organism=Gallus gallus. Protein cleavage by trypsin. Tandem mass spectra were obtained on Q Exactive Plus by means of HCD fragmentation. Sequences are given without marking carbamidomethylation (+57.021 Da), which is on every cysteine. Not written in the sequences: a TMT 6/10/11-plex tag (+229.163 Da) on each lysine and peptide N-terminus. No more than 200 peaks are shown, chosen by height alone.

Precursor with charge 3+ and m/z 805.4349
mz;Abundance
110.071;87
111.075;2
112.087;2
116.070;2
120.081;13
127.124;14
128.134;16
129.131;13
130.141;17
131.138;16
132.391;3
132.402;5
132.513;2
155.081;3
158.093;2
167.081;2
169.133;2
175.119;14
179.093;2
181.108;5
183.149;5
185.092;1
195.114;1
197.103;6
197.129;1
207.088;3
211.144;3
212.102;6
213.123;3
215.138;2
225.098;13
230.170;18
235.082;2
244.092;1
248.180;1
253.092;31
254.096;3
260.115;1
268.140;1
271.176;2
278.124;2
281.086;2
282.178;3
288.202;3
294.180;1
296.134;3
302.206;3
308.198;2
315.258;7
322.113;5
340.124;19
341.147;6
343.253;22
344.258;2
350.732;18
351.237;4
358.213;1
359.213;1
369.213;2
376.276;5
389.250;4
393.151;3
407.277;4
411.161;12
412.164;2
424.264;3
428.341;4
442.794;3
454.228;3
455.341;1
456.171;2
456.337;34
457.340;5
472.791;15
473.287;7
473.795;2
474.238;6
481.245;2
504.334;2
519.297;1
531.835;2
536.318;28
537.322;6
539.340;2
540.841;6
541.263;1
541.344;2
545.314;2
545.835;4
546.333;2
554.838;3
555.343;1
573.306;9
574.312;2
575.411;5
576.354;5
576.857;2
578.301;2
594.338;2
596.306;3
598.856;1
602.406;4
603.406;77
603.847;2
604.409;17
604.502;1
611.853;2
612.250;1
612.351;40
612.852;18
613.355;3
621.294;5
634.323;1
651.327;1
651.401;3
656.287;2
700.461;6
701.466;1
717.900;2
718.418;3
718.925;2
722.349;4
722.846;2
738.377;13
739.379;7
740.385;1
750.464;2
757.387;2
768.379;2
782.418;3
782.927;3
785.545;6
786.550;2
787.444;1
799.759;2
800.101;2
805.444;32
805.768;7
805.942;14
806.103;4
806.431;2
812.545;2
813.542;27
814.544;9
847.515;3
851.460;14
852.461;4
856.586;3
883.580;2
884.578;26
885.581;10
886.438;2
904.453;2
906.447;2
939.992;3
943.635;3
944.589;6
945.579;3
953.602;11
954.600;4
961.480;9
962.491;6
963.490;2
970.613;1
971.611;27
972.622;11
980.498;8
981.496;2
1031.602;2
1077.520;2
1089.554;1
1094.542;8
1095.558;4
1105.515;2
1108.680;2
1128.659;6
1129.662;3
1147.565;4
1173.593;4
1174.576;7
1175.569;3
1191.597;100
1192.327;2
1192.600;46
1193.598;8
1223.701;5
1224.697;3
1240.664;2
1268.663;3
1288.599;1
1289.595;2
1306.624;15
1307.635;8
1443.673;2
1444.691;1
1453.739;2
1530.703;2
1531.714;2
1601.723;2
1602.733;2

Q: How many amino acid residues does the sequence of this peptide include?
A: 19 amino acid residues.

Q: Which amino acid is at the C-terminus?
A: R, arginine.

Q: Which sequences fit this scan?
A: LIFPIASHDPNELSDFTLR
Estimated confidence: high

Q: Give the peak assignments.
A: y10 at 1191.60 | imm H at 110.07 | b3 at 603.41 | y10 isotope at 1192.60 | b9++ at 612.35 | b2 at 456.34 | int(HD) at 253.09 | y4 at 536.32 | b7 at 971.61 | b5 at 813.54 | b6 at 884.58 | b1 at 343.25 | int(SHD) at 340.12 | b9++ isotope at 612.85 | cleaved tag at 230.17 | b3 isotope at 604.41 | tag reporter at 130.14 | tag reporter at 128.13 | tag reporter at 131.14 | y11 at 1306.62 | y1 at 175.12 | y7 at 851.46 | tag reporter at 127.12 | imm F at 120.08 | y6 at 738.38 | int(SH) at 225.10 | tag reporter at 129.13 | int(ASHD) at 411.16 | b7 isotope at 972.62 | b7-H2O at 953.60 | b6 isotope at 885.58 | b5 isotope at 814.54 | y9 at 1094.54 | y8 at 980.50 | y11 isotope at 1307.64 | y10 2nd isotope at 1193.60 | y10-NH3 at 1174.58 | a1 at 315.26 | y6 isotope at 739.38 | int(PN) at 212.10 | a5 at 785.55 | int(PNE) at 341.15 | y4 isotope at 537.32 | b4 at 700.46 | int(SH-CO) at 197.10 | int(SHD-H2O) at 322.11 | int(PI-CO) at 183.15 | b9 at 1223.70 | int(PIASHD) at 621.29 | b2 isotope at 457.34 | a3 at 575.41 | y10-H2O at 1173.59 | y12++ at 722.35 | b7-H2O isotope at 954.60 | y7 isotope at 852.46 | b8-H2O++ at 545.84 | a2 at 428.34 | y3 at 389.25 | b9++ 2nd isotope at 613.36 | int(PI) at 211.14 | b12++ isotope at 782.93 | a6 at 856.59 | int(PIA) at 282.18 | b12++ at 782.42 | int(PNEL) at 454.23 | b15++ at 939.99 | b8++ at 554.84 | y2 at 288.20 | int(SH-H2O) at 207.09 | b9 isotope at 1224.70 | y10++ at 596.31 | y10-NH3 isotope at 1175.57 | int(ASH) at 296.13 | int(HD) isotope at 254.10 | imm H isotope at 111.08 | a5 isotope at 786.55 | y13 at 1530.70 | int(DPNE) at 456.17 | int(PNELSD) at 656.29 | y9-NH3 at 1077.52 | int(PIAS) at 369.21 | b8-H2O++ isotope at 546.33 | y11-NH3 at 1289.60 | y12 at 1443.67 | y12++ isotope at 722.85 | y8 isotope at 981.50 | b11++ at 717.90 | y2-NH3 at 271.18 | y16++ at 906.45 | b1 isotope at 344.26 | int(ASHD) isotope at 412.16 | prec-NH3+++ at 799.76 | int(ASH-H2O) at 278.12 | y13 isotope at 1531.71 | prec-NH3+++ isotope at 800.10 | int(TL) at 215.14 | y1-NH3 at 158.09 | imm R-NH3 at 112.09 | int(PNELS) at 541.26 | b4 isotope at 701.47 | int(TL-H2O) at 197.13 | y6 2nd isotope at 740.39 | y5-NH3 at 634.32 | b8++ isotope at 555.34 | y4-NH3 at 519.30 | int(NE) at 244.09 | int(IFP) at 358.21

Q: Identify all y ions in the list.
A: y1, y2, y3, y4, y6, y7, y8, y9, y10, y11, y12, y13 and y16.

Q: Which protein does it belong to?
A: SH3 domain binding protein 4 (SH3BP4, A0A8V0Y7P7), residues 635 to 653.

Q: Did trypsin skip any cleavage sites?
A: Zero.